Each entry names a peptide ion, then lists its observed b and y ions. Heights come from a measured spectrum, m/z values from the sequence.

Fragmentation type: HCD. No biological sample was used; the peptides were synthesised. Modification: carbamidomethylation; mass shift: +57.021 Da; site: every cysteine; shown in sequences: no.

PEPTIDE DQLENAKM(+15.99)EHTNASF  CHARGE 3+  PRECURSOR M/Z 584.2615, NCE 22
793.349/100 [b14(2+)];166.086/72 [y1];754.346/59 [y13(2+)];749.833/57 [b13(2+)];244.093/30 [b2];253.118/21 [y2];697.804/17 [y12(2+)];714.315/8 [b12(2+)];357.177/5 [b3];633.283/4 [y11(2+)];
486.219/3 [b4];657.293/2 [b11(2+)];671.299/2 [b6];576.261/1 [y10(2+)];606.769/1 [b10(2+)]

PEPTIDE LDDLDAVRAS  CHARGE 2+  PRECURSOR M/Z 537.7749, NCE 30
618.321/100 [y6];344.145/85 [b3];846.432/68 [y8];229.118/46 [b2];503.294/45 [y5];961.458/43 [y9];731.405/30 [y7];432.257/20 [y4];333.188/19 [y3];572.256/4 [b5];
106.050/3 [y1];457.229/3 [b4];177.087/2 [y2];449.735/2 [b8(2+)];643.293/1 [b6];898.463/1 [b8]

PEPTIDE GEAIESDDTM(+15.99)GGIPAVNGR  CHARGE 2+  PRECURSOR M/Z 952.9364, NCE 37
613.342/100 [y6];258.108/41 [b3];187.071/38 [b2];840.469/20 [y9];346.183/17 [y3];445.252/11 [y4];175.119/9 [y1];232.140/8 [y2];783.447/5 [y8];371.193/4 [b4];
516.289/4 [y5];726.426/4 [y7];1088.552/3 [y11];987.504/2 [y10];1405.638/2 [y14];1647.764/2 [y16]

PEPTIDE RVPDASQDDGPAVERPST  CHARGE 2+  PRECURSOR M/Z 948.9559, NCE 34
913.474/100 [y9];984.438/80 [b9];468.257/63 [b4];869.411/32 [b8];797.384/24 [b15(2+)];1028.501/23 [y10];1429.655/22 [y14];304.150/12 [y3];460.251/12 [y4];256.177/11 [b2];
1041.460/9 [b10];1641.735/9 [y16];1209.549/6 [b12];1437.661/6 [b14];889.427/5 [b17(2+)];1308.618/5 [b13];539.294/4 [b5];589.294/4 [y5];856.452/4 [y8];569.760/3 [b11(2+)];
626.326/3 [b6];754.384/3 [b7];821.371/3 [y16(2+)];1143.528/3 [y11];1358.618/3 [y13];521.233/2 [b10(2+)];605.278/2 [b12(2+)];688.362/2 [y6];1544.682/2 [y15];207.098/1 [y2];
759.400/1 [y7];1271.586/1 [y12];1740.803/1 [y17]

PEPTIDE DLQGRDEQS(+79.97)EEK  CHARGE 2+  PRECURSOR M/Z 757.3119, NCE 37
147.113/100 [y1];276.155/69 [y2];814.369/60 [b7];685.326/58 [b6];942.428/51 [b8];229.118/33 [b2];570.299/27 [b5];357.177/12 [b3];405.198/12 [y3]

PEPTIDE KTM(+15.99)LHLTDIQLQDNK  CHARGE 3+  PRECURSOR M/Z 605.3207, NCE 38
261.156/100 [y2];478.747/91 [b8(2+)];627.328/83 [b5];617.325/74 [y5];376.183/48 [y3];314.168/40 [b5(2+)];147.113/34 [y1];504.241/34 [y4];599.318/34 [b10(2+)];956.487/31 [b8];
745.384/28 [y6];973.495/21 [y8];1074.543/21 [y9];858.468/17 [y7];421.234/16 [b7(2+)];370.710/14 [b6(2+)];490.269/12 [b4];1069.571/12 [b9];377.185/10 [b3];535.289/10 [b9(2+)];
740.412/9 [b6];841.460/7 [b7];1187.627/7 [y10];230.150/3 [b2];662.846/3 [y11(2+)];373.196/2 [y6(2+)];1197.630/2 [b10]

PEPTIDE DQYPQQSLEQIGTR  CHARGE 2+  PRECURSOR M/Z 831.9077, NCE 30
628.833/100 [y11(2+)];244.093/88 [b2];1256.659/84 [y11];710.365/39 [y12(2+)];903.489/30 [y8];1031.548/26 [y9];333.188/22 [y3];703.373/14 [y6];407.156/12 [b3];574.331/10 [y5];
816.457/10 [y7];1159.607/9 [y10];446.272/8 [y4];1419.723/7 [y12];175.119/3 [y1];580.307/3 [y10(2+)];276.167/2 [y2];760.326/2 [b6];632.267/1 [b5]

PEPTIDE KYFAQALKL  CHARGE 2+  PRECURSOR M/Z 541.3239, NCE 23
822.451/100 [b7];953.545/71 [y8];790.482/43 [y7];260.197/29 [y2];292.166/14 [b2];709.367/14 [b6]

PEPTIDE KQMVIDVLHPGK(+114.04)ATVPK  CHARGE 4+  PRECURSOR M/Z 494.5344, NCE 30
487.270/100 [b4];688.388/87 [y12(2+)];244.166/74 [y2];911.531/52 [y8];388.201/28 [b3];524.799/21 [y9(2+)];630.875/18 [y11(2+)];581.341/17 [y10(2+)];715.381/17 [b6];456.269/12 [y8(2+)];
147.113/11 [y1];744.930/11 [y13(2+)];600.354/9 [b5];257.161/7 [b2];515.319/6 [y5];814.449/6 [b7];444.282/5 [y4];1048.590/5 [y9];244.138/3 [b4(2+)];343.234/3 [y3];
927.533/3 [b8];258.163/2 [y5(2+)];609.837/2 [b11(2+)];730.906/2 [b12(2+)];532.800/1 [b9(2+)]

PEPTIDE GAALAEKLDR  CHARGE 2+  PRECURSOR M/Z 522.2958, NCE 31
731.405/100 [y6];200.103/63 [b3];458.267/59 [y8(2+)];422.748/47 [y7(2+)];660.367/46 [y5];531.325/28 [y4];844.489/23 [y7];175.119/21 [y1];366.206/20 [y6(2+)];313.187/15 [b4];
403.230/15 [y3];129.066/13 [b2];493.785/11 [y9(2+)];915.526/11 [y8];384.224/8 [b5];869.473/7 [b9];290.146/5 [y2];330.687/2 [y5(2+)];754.446/2 [b8]

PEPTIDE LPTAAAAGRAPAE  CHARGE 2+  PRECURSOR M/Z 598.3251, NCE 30
541.783/100 [y12(2+)];742.384/97 [y8];813.421/84 [y9];985.506/72 [y11];671.347/71 [y7];884.458/56 [y10];600.310/52 [y6];211.144/30 [b2];383.229/21 [b4];312.192/20 [b3];
454.266/20 [b5];316.150/18 [y3];525.303/16 [b6];1082.559/11 [y12];524.799/9 [b12(2+)];880.500/8 [b10];596.340/7 [b7];387.187/6 [y4];440.754/4 [b10(2+)];543.289/4 [y5];
809.463/4 [b9];148.060/3 [y1];407.214/3 [y9(2+)];493.257/3 [y11(2+)];371.696/2 [y8(2+)];489.280/2 [b11(2+)];336.177/1 [y7(2+)];405.235/1 [b9(2+)]

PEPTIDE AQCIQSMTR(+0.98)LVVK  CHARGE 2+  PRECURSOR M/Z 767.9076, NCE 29
360.134/100 [b3];1062.598/99 [y9];934.539/88 [y8];200.103/72 [b2];1335.712/49 [y11];1175.682/42 [y10];246.181/26 [y2];716.466/26 [y6];847.507/23 [y7];458.334/21 [y4];
473.218/20 [b4];147.113/19 [y1];345.250/18 [y3];601.276/14 [b5];668.360/14 [y11(2+)];615.419/8 [y5];1190.566/3 [b10]